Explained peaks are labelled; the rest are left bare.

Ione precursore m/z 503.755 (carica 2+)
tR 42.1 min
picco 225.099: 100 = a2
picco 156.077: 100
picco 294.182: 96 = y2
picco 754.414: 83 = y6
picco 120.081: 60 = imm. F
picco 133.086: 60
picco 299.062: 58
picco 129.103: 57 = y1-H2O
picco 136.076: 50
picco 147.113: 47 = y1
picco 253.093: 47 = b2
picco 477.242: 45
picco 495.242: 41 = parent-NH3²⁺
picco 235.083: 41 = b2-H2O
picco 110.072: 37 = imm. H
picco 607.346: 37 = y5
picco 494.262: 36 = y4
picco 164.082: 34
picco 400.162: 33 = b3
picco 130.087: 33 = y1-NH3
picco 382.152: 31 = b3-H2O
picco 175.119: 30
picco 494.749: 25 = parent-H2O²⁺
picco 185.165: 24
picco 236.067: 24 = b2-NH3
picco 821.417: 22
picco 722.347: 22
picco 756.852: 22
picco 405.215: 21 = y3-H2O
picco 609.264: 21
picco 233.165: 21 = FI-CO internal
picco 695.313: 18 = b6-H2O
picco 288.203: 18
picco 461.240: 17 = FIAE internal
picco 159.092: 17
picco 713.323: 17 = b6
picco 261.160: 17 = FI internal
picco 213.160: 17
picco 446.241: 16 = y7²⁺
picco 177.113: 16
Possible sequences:
1) N(deam)HFIAEFK | 99%
Calculated monoisotopic mass: 1005.4920 Da
Matched intensity: 63%
Measured neutral mass: 1005.495 Da

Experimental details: This one is from Homo sapiens. Fragmentation method: HCD.